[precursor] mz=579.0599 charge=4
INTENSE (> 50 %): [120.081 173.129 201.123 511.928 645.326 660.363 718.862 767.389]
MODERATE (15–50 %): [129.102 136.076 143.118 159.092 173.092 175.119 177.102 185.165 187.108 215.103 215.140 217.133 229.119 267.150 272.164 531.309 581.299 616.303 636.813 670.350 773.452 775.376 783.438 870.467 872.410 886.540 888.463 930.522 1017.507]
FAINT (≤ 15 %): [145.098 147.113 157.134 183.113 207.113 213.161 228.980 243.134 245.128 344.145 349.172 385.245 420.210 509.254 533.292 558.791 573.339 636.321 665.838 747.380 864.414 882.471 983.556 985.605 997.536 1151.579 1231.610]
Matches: not identified
Measured neutral mass: 2312.210 Da

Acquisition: Experimental condition: organism: Metallosphaera javensis; material: whole cells; treatment: none (host monoculture). Proteins were proteolysed with trypsin. The spectra come from Orbitrap Exploris 480, and fragmentation was by HCD.